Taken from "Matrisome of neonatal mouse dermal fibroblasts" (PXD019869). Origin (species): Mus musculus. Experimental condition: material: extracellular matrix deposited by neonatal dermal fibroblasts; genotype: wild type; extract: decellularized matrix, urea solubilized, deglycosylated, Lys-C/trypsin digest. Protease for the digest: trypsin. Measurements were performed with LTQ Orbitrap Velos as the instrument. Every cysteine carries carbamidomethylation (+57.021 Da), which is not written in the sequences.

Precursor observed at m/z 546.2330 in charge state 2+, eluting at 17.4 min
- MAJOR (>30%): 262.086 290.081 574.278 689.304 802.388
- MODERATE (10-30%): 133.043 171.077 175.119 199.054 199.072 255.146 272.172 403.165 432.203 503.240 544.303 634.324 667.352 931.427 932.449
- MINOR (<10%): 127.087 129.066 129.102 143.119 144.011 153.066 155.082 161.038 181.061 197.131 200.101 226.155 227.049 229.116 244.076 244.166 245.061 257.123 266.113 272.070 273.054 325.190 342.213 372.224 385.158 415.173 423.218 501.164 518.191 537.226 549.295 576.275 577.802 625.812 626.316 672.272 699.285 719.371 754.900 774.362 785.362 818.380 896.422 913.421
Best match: CELDAACPR
Chance of being right: 99%
Close rivals: none in contention
Modified residues: only the fixed ones
Mass error: -1.9 ppm
Cleavages seen: 8 of 8
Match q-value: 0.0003
Protein's organism: Mus musculus
Order not shown by the fragments: none
Labelled peaks: y6 (689.304); y7 (802.388); y5 (574.278); b2 (290.081); a2 (262.086); y4 (503.240); a1 (133.043); y2 (272.172); y8 (931.427); y2-17 (255.146); y3 (432.203); b3 (403.165); y1 (175.119); b2-18 (272.070); y8-18 (913.421); y3-17 (415.173); precursor-18(2+) (537.226); b4 (518.191); y6-17 (672.272); y7-17 (785.362); int LD (229.116); b3-18 (385.158)